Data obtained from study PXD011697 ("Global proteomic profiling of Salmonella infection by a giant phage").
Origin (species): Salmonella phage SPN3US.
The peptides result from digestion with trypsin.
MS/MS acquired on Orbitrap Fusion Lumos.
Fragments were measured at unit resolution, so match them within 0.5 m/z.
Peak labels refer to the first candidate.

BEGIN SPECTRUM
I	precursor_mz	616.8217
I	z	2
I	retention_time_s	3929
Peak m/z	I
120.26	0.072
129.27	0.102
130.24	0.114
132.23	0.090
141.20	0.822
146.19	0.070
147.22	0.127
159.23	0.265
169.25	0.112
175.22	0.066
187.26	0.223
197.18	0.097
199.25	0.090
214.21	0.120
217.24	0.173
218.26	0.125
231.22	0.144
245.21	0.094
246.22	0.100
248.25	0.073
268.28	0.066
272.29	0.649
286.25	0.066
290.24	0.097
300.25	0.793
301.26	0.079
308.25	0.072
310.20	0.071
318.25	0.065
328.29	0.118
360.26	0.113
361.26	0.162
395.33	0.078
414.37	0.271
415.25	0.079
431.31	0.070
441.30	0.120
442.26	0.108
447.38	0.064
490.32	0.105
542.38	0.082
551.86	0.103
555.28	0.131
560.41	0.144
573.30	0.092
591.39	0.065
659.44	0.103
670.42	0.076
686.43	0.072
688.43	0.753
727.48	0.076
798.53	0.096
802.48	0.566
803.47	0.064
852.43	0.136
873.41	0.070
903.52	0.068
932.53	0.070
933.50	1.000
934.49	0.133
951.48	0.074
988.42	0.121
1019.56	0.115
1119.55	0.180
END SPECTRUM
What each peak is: 147.22 -> y1, 248.25 -> y2, 361.26 -> y3, 490.32 -> y4, 591.39 -> y5, 688.43 -> y6, 802.48 -> y7, 933.50 -> y8, 1119.55 -> y9, 560.41 -> y9^2, 300.25 -> b2, 431.31 -> b3, 231.22 -> y2-NH3, 670.42 -> y6-H2O, 272.29 -> a2, 159.23 -> immonium W, 803.47 -> y7 13C, 934.49 -> y8 13C
Candidate: IWMNPTELTK 99%
Modified residues: none
Molecular formula: C56H89N13O16S
Precursor error: +1.4 ppm
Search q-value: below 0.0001